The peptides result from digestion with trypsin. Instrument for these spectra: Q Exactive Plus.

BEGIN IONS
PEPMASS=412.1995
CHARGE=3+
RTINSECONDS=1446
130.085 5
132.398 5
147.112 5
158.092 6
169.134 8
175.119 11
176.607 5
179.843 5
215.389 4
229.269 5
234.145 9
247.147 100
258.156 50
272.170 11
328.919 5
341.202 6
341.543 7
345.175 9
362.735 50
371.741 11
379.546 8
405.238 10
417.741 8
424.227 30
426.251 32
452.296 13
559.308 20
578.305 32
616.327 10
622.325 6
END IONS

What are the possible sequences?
{"RTPS[+79.9663]PGPVESK": "secure, 98%"}

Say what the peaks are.
147.112 is y1, 234.145 is y2, 559.308 is y5, 616.327 is y6, 258.156 is b2, 130.085 is y1-NH3, 345.175 is y3-H2O, 424.227 is b4-H3PO4, 578.305 is b6-H3PO4, 379.546 is prec-H3PO4+++

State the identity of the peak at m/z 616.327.
m/z 616.327 is y6: the last 6 residues (GPVESK), charge 1+.

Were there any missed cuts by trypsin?
Cleavage did not occur after R1; the total is 1.

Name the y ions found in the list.
y1, y2, y5 and y6.

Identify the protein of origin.
Protein FAM83B (FAM83B, Q5T0W9), residues 866 to 876.